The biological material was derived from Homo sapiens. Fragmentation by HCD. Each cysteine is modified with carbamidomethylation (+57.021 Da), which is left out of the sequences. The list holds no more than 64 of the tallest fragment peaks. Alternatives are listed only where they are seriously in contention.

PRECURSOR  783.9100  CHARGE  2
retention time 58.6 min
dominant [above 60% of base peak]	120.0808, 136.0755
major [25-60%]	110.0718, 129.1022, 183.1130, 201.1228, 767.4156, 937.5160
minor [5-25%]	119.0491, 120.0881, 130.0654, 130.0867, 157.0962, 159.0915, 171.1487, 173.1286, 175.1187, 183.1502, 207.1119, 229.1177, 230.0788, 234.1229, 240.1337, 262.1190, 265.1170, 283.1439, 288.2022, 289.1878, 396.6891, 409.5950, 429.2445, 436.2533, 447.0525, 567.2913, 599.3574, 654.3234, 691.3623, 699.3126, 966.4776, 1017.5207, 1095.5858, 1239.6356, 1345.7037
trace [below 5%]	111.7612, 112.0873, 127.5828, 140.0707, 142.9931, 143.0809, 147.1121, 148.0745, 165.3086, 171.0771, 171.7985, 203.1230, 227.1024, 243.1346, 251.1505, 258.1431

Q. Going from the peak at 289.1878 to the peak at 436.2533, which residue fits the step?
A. Gap: 147.0655 | Match: phenylalanine (F) | Residue mass: 147.0684

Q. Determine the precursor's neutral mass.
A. 1565.805 Da, which is the difference m/z − 1.00728 multiplied by 2.

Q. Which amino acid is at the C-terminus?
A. K = lysine.

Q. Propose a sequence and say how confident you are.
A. LDVGSGTGILSMFAAK, near certain, 99%

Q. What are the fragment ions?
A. 120.0808 [F immonium]; 767.4156 [y7]; 129.1022 [y1-H2O]; 937.5160 [y9]; 201.1228 [a2]; 1239.6356 [y13]; 229.1177 [b2]; 1095.5858 [y11]; 130.0867 [y1-NH3]; 567.2913 [y5]; 654.3234 [y6]; 436.2533 [y4]; 289.1878 [y3]; 157.0962 [int(VG)]; 143.0809 [int(AA)]; 147.1121 [y1]

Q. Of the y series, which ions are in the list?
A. y1, y3, y4, y5, y6, y7, y9, y11 and y13.

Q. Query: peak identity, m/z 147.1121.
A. The ion y1 gives the peak at m/z 147.1121; it corresponds to the last residue (K), charge 1+.

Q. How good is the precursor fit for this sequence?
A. We calculate m/z 783.9134, so the error is -4.4 ppm.

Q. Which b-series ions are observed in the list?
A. b2.